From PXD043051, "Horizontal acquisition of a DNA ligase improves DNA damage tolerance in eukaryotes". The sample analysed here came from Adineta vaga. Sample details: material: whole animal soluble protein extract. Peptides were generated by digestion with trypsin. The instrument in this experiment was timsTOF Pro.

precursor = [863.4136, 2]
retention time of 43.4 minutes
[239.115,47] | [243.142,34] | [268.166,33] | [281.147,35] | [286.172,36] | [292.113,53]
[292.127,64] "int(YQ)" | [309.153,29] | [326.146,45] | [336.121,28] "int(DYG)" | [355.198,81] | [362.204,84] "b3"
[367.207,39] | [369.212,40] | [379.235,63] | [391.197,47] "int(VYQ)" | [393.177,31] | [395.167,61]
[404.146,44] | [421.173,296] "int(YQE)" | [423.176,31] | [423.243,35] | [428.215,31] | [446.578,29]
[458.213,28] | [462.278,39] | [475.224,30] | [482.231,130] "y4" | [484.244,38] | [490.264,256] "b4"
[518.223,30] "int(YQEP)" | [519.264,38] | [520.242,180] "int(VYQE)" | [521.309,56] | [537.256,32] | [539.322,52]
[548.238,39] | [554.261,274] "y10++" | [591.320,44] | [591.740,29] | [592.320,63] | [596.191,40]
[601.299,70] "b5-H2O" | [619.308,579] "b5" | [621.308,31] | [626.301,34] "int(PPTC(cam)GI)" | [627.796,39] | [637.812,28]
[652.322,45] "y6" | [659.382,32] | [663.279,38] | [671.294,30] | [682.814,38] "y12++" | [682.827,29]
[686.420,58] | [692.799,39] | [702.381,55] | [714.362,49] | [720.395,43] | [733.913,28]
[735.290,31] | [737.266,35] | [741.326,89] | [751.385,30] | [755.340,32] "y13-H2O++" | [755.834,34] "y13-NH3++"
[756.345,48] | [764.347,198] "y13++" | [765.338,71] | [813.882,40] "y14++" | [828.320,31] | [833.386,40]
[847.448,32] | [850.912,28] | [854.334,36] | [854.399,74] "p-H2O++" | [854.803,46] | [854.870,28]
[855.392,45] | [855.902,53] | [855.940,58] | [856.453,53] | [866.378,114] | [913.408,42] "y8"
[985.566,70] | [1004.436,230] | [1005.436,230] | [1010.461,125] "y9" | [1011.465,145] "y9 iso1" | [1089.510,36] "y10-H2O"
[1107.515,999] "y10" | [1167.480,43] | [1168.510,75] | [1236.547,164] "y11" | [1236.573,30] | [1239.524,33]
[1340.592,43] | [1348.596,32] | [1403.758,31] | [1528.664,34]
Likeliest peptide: VVYQEPPTC(cam)GIDYGK
Confidence in the match: near certain
PTMs: carbamidomethylation on C9
Formula: C77H116N18O25S
Mass error: +2.7 ppm
Intensity explained: 53%
Backbone bonds with an ion: 9 of 14
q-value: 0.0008
Residues the ladder does not order: T8-C9, G10-I11, D12-K15